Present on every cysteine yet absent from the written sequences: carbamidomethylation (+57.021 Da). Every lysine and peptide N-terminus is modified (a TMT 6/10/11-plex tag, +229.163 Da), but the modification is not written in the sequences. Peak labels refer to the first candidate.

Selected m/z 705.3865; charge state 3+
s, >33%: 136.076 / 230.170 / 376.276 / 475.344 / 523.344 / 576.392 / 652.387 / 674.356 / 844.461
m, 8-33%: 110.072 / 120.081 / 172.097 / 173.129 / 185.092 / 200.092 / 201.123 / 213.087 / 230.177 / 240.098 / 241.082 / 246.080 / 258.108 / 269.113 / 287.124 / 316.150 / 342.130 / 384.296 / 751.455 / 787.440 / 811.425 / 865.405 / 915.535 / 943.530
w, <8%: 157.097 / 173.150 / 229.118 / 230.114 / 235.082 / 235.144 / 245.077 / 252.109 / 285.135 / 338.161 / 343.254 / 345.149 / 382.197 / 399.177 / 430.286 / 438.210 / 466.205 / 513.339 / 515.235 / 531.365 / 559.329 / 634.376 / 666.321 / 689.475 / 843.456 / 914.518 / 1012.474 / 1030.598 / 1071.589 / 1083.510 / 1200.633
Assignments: 376.276 y1 +K, 523.344 y2 +F, 652.387 y3 +E, 751.455 y4 +V, 914.518 y5 +Y, 343.254 b1 +L, 430.286 b2 +S, 559.329 b3 +E, 674.356 b4 +D, 787.440 b5 +L, 844.461 b6 +G, 943.530 b7 +V, 1071.589 b8 +Q, 1200.633 b9 +E, 634.376 y3-H2O, 915.535 a7, 157.097 internal GV, 201.123 internal DL-CO, 229.118 internal DL, 230.114 internal QE-CO, 240.098 internal QE-H2O, 245.077 internal ED, 258.108 internal QE, 120.081 Imm-F, 136.076 Imm-Y, 230.170 cleaved tag
Proposed peptide: LSEDLGVQEYVEFK, confident, 99%
Modifications: only the fixed ones
Molecular formula: C91[13C]8H154N18[15N]2O30
Error: +1.3 ppm
Explained intensity: 59%
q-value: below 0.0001
Taxon: Homo sapiens
Residues whose order the peaks leave open: none

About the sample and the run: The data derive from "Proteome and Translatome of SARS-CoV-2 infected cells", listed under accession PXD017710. The sample derives from Homo sapiens. Experimental condition: run type: fraction series; material: cells; fraction: 3. The protease here was trypsin. Setup: Q Exactive HF, HCD.